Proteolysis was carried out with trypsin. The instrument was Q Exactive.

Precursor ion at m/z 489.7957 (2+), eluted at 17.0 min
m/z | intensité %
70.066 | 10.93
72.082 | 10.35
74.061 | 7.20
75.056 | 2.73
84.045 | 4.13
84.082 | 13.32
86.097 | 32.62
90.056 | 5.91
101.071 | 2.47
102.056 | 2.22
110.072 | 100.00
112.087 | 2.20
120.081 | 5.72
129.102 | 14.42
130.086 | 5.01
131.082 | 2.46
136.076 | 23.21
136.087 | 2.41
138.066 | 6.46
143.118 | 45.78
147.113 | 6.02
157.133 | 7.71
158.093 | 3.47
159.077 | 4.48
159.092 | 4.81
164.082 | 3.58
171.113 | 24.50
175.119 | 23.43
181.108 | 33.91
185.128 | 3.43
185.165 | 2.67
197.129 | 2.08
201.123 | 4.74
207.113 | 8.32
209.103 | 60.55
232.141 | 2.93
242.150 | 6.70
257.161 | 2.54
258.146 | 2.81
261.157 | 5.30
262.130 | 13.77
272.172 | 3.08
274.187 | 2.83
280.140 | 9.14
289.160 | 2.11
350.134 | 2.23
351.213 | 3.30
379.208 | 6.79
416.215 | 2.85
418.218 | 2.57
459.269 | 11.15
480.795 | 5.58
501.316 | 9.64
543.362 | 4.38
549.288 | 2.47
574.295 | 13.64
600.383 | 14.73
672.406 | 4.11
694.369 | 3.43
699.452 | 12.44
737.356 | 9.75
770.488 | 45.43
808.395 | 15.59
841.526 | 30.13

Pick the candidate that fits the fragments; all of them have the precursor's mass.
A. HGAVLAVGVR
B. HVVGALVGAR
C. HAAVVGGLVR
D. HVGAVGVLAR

HAAVVGGLVR, candidate C. b and y ions that find a matching peak: 4 for A, 2 for B, 10 for C and 2 for D.

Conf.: 99%
Peak labels: 72.08 immonium V; 86.10 immonium L/I; 110.07 immonium H; 112.09 immonium R-NH3; 158.09 y1-NH3+; 175.12 y1+; 181.11 a2+; 209.10 b2+; 257.16 y2-NH3+; 262.13 b3-H2O+; 274.19 y2+; 280.14 b3+; 351.21 a4+; 379.21 b4+; 480.80 prec-H2O++; 501.32 y5+; 600.38 y6+; 699.45 y7+; 770.49 y8+; 841.53 y9+
Probably co-isolated: GIAYDAVNR, 2+, precursor 489.75. Ions: 171.11 b2+; 242.15 b3+; 289.16 y2+; 459.27 y4+; 574.30 y5+; 737.36 y6+; 808.40 y7+